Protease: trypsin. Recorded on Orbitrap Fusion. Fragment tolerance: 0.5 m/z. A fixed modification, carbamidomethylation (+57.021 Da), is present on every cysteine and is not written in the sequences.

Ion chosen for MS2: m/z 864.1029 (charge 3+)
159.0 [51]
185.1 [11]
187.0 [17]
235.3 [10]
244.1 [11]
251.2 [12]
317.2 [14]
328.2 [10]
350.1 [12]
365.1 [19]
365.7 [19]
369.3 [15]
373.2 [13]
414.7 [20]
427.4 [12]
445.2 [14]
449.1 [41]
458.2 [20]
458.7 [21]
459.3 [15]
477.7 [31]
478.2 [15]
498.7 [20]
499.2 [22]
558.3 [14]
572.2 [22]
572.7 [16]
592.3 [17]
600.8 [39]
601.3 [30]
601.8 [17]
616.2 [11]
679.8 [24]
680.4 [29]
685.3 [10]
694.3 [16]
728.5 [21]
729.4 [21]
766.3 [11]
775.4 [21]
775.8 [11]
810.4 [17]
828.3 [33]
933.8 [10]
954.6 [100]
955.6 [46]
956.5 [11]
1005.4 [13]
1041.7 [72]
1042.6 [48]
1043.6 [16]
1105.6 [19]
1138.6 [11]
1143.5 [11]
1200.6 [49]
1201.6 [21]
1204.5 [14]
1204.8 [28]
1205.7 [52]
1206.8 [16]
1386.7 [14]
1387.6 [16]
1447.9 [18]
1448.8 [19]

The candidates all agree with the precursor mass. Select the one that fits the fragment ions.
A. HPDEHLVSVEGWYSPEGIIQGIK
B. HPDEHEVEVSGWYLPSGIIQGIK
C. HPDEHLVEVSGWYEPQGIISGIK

Candidate A: HPDEHLVSVEGWYSPEGIIQGIK. Matched ions (b and y): 25 for A, 10 for B and 19 for C.

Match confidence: firm
Matched peaks:
159.0: Imm-W
235.3: b2
317.2: y3
350.1: b3
365.1: b6(2+) or y7(2+)
414.7: b7(2+)
427.4: y4-18
445.2: y4
458.2: b8(2+)
477.7: y9(2+)
558.3: y5
600.8: b11(2+)
616.2: b5
694.3: b12(2+)
728.5: y7
775.4: b13(2+)
954.6: y9
955.6: y9 iso1
1041.7: y10
1042.6: y10 iso1
1143.5: b10
1200.6: b11
1201.6: b11 iso1
1204.8: y11
1386.7: b12
1447.9: y13
1448.8: y13 iso1